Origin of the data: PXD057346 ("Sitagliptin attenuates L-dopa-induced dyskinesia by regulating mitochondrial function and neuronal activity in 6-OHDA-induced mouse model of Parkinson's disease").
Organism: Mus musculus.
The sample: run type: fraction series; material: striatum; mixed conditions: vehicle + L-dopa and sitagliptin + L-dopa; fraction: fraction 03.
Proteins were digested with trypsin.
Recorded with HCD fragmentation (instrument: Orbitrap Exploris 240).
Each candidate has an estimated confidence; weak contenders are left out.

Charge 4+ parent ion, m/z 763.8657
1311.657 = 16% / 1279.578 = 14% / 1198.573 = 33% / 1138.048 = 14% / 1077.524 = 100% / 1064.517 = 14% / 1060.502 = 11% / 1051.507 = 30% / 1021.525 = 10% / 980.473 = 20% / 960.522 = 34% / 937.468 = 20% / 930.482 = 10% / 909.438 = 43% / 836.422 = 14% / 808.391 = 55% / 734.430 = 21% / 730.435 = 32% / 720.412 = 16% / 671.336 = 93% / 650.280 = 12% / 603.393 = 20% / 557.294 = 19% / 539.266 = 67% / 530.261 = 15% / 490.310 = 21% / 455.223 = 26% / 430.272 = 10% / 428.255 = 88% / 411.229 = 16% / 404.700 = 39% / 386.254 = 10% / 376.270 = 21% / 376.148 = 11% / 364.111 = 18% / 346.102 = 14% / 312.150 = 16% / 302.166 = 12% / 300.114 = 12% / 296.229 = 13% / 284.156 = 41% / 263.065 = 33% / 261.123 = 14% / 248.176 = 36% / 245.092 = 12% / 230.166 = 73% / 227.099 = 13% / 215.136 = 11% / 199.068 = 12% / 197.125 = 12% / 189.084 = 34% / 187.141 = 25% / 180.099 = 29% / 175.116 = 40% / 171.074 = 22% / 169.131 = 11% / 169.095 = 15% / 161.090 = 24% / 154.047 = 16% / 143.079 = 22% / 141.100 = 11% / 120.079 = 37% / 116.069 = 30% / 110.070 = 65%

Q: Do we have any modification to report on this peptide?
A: Yes (oxidation on M4 and a TMT 6/10/11-plex tag on K11).

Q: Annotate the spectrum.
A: {"immonium H": 110.07, "immonium F": 120.08, "internal PA-CO": 141.10, "a2": 161.09, "internal PA": 169.10, "b2-H2O": 171.07, "y1": 175.12, "internal TL-CO": 187.14, "b2": 189.08, "internal TL-H2O": 197.13, "internal TL": 215.14, "internal EP": 227.10, "whole tag": 230.17, "internal LM[+15.9949]": 261.12, "internal M[+15.9949]D": 263.07, "b3-H2O": 284.16, "internal SDP": 300.11, "b3": 302.17, "internal M[+15.9949]DT-H2O": 346.10, "internal M[+15.9949]DT": 364.11, "internal LM[+15.9949]D": 376.15, "y7++": 404.70, "y4-NH3": 411.23, "y4": 428.26, "y8++": 455.22, "y10-H2O++": 530.26, "y10++": 539.27, "y5": 557.29, "internal PATHNE": 650.28, "y6": 671.34, "internal FNTK[+229.1629]": 720.41, "y7": 808.39, "y8": 909.44, "y9": 980.47, "y10-NH3": 1060.50, "y17++": 1064.52, "y10": 1077.52, "y18++": 1138.05, "y12": 1279.58}

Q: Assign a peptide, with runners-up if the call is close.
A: STLM[+15.9949]DTLFNTK[+229.1629]FESDPATHNEPGVR - near certain, 99%